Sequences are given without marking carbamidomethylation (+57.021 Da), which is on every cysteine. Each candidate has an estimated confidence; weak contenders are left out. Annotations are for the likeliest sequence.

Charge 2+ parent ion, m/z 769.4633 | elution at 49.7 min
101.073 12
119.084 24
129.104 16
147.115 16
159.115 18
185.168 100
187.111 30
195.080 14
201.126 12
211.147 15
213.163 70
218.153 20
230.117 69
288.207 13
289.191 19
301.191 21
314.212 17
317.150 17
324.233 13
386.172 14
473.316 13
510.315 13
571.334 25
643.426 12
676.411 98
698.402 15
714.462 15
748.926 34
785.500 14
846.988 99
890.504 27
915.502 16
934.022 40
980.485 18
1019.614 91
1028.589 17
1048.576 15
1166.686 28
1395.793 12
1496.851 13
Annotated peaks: 288.207 y(2); 571.334 y(5); 915.502 y(8); 1028.589 y(9); 676.411 y(12)++; 187.111 b(2); 159.115 a(2)
ID: SVPILLDTKGPEIR (90%)
Modified residues: none
Formula: C69H120N18O21
Calculated mass: 1536.8875 Da
Intensity explained: 19%
Backbone bonds with an ion: 5 of 13
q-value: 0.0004
Protein: Pyruvate kinase (pyk, A0A1D2LXA8)
Position in protein: 60-73
Protein's organism: Brochothrix thermosphacta
Order taken from the database: S1-V2, P3-L5, D7-K9, G10-E12, I13-R14
Likely co-fragmented peptide: IVTQSSPVTTQFPHAAGIALAAK, charge 3, m/z 770.11; its peaks: 147.115 y(1); 213.163 b(2); 218.153 y(2); 289.191 y(3); 314.212 b(3); 473.316 y(5); 643.426 y(7); 714.462 y(8); 785.500 y(9); 1019.614 y(11); 1166.686 y(12); 1395.793 y(14); 1496.851 y(15)

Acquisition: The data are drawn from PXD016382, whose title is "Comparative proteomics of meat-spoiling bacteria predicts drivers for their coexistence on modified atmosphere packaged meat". The sample: material: bacterial cells; medium: meat simulation medium; time: exponential growth phase. Proteolytic enzyme: trypsin. Setup: Q Exactive HF-X, HCD.